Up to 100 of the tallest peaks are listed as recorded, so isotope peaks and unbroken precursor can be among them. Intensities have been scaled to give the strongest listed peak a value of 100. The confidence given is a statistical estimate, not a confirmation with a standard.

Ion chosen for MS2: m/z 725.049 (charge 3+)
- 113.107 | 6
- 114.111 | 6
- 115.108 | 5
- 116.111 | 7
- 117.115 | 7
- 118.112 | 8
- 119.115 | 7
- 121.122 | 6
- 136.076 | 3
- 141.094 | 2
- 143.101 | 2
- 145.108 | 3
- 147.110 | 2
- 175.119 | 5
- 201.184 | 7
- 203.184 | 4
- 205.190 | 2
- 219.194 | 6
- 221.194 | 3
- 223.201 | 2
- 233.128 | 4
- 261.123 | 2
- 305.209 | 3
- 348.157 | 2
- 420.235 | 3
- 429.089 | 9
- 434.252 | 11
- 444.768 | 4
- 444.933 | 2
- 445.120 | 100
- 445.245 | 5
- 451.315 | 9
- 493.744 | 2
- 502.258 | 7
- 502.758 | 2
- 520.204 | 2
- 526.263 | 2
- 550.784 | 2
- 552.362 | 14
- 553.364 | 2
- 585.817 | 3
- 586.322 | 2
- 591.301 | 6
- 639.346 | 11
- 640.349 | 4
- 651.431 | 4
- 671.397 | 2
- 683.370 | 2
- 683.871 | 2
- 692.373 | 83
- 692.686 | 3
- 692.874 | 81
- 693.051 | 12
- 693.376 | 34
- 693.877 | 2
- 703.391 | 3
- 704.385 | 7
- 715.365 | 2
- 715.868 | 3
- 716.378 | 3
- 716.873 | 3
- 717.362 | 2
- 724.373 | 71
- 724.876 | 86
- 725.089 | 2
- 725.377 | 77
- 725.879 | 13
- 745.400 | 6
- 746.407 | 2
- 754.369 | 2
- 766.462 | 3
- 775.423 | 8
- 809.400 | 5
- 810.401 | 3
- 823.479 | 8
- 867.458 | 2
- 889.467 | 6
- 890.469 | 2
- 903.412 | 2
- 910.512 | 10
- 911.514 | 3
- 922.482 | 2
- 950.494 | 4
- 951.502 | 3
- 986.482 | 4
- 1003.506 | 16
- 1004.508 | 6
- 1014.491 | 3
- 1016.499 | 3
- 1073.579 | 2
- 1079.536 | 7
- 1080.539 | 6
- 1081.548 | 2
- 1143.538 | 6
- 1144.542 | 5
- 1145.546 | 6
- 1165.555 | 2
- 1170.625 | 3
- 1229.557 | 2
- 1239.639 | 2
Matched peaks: 1003.506 -> b7, 552.362 -> y2, 910.512 -> y6, 451.315 -> y1, 823.479 -> y5, 775.423 -> b5, 118.112 -> reporter, 117.115 -> reporter, 704.385 -> b4, 119.115 -> reporter, 116.111 -> reporter, 114.111 -> reporter, 889.467 -> b6, 113.107 -> reporter, 591.301 -> b3, 121.122 -> reporter, 1004.508 -> b7 isotope, 115.108 -> reporter, 651.431 -> y3, 986.482 -> b7-17, 420.235 -> b1, 585.817 -> y8(2+), 1170.625 -> y8, 136.076 -> imm Y, 305.209 -> tag ion, 766.462 -> y4, 911.514 -> y6 isotope, 520.204 -> internal PYSGD, 890.469 -> b6 isotope, 586.322 -> y8(2+) isotope, 553.364 -> y2 isotope, 1073.579 -> y7, 348.157 -> internal PYS
First choice: [iTRAQ8plex]-DGNLANNPYSGDVTK[iTRAQ8plex] [very high]
Monoisotopic mass: 2172.1272 Da; Explained intensity: 19%; Source protein: Ubiquitin-associated protein 2 (Ubap2, A0A0G2JYI7); Residues: 883-897; Measured neutral mass: 2172.125 Da; Residues the ladder does not order: G2-N3

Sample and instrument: The sample was obtained from Rattus rattus. The sample: material: INS-1E insulinoma cells; strain: INS-1E. The digest was prepared with trypsin. Setup: LTQ Orbitrap Velos, HCD.